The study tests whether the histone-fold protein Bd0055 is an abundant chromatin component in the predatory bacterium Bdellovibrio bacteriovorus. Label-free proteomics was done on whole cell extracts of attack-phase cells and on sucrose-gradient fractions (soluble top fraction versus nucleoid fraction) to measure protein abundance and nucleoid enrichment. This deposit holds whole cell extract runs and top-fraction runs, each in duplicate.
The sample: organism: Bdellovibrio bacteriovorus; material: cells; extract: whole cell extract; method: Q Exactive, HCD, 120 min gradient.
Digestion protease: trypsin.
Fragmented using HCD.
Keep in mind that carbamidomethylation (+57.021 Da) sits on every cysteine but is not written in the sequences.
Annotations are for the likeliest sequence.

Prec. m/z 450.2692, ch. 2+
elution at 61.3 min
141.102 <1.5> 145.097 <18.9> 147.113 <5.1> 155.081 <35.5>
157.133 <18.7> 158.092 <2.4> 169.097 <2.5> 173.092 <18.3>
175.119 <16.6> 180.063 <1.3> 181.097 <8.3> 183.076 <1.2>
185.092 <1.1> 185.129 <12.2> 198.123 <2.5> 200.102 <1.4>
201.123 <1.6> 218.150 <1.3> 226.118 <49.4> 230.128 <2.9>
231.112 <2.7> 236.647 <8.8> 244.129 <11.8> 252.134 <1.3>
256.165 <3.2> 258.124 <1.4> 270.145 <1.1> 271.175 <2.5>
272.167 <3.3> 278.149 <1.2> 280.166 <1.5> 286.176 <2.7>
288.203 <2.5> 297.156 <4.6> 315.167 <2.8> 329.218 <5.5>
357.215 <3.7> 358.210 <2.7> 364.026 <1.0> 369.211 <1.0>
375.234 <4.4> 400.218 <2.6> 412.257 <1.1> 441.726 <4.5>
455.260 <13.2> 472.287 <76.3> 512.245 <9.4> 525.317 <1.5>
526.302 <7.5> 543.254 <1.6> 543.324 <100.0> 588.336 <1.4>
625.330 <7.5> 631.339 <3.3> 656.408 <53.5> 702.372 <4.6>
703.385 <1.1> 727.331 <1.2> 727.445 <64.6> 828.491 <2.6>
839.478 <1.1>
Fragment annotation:
- y1 +R, 175.119
- y2 +L, 288.203
- y3 +S, 375.234
- y4 +P, 472.287
- y4++, 236.647
- y5 +A, 543.324
- y5++, 272.167
- y6 +I, 656.408
- y7 +A, 727.445
- y8 +T, 828.491
- b2 +AT, 173.092
- b3 +A, 244.129
- b4 +I, 357.215
- y1-NH3, 158.092
- y2-NH3, 271.175
- y3-NH3, 358.210
- y4-NH3, 455.260
- y5-H2O, 525.317
- y5-NH3, 526.302
- b2-H2O, 155.081
- b3-H2O, 226.118
- a2, 145.097
- a4, 329.218
- int(AP-CO), 141.102
- int(AI-CO), 157.133
- int(AP), 169.097
- int(PS), 185.092
- int(AI), 185.129
- int(SL), 201.123
- int(AIA), 256.165
- int(TAI), 286.176
- int(IAPS), 369.211
Best candidate: ATAIAPSLR
Confidence: confident, 99%
Also possible: n/a
Modified residues: none
Elemental formula: C39H70N12O12
Calculated monoisotopic mass: 898.5236 Da
Precursor error: +0.3 ppm
Intensity explained: 87%
Backbone bonds with an ion: 8 of 8
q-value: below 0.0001
Species: Bdellovibrio bacteriovorus
Observed mass: 898.524 Da
Residues the ladder does not order: none